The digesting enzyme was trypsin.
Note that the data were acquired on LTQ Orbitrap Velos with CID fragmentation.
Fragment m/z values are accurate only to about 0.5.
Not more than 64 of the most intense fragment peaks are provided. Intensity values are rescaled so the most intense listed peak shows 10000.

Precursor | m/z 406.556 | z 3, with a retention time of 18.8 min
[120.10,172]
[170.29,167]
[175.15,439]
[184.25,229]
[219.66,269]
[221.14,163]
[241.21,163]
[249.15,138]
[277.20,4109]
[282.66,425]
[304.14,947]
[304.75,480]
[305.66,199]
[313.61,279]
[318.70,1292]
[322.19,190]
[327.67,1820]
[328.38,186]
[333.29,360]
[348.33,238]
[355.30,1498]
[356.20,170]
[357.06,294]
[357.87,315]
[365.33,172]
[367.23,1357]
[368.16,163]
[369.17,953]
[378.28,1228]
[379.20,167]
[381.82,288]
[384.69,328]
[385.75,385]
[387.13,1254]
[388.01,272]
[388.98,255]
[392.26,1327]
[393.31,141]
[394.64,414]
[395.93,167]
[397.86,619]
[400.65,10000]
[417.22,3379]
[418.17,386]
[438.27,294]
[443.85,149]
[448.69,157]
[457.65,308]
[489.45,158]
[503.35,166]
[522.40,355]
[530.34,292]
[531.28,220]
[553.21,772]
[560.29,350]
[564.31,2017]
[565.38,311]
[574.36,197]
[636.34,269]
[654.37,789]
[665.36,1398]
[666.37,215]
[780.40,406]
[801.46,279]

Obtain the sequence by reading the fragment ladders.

Converting the precursor at m/z 406.556 (3+) to neutral mass gives 1216.646 Da.

y ladder as read from the C-terminus, with water plus a proton (19.018) as the base:
y1 175.15: +156.13 = R
y2 304.14: +128.99 = E
y3 417.22: +113.08 = L/I
y4 564.31: +147.09 = F
y5 665.36: +101.05 = T
y6 780.40: +115.04 = D
Delta (MH+ - last y): 437.25 = perhaps A + H, after taking off the terminal +229.16 (order unknown)

b ladder (N-terminus first), start = proton (1.007):
b1 367.23: +366.22 = H with the terminal +229.16
b2 438.27: +71.04 = A
b3 553.21: +114.94 = D
b4 654.37: +101.16 = T
b5 801.46: +147.09 = F
Beyond the last b ion, up to the whole peptide (MH+, less water): 398.18 = a gap of unknown composition

The peptide in the match is [+229.1629]-HADTFLER, at 1216.640 Da by calculation. The masses do not tell L from I, so that choice is not read from the ladders.

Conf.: 99%
Annotation: 400.65 [p-H2O(3+)], 277.20 [b3(2+)], 417.22 [y3], 564.31 [y4], 327.67 [b4(2+)], 665.36 [y5], 367.23 [b1], 392.26 [b5-H2O(2+)], 318.70 [b4-H2O(2+)], 304.14 [y2], 654.37 [b4], 553.21 [b3], 175.15 [y1], 282.66 [y4(2+)], 780.40 [y6], 418.17 [y3+i], 333.29 [y5(2+)], 522.40 [b7(2+)], 565.38 [y4+i], 438.27 [b2], 801.46 [b5], 219.66 [b2(2+)], 636.34 [b4-H2O], 184.25 [b1(2+)], 666.37 [y5+i], 368.16 [b1+i]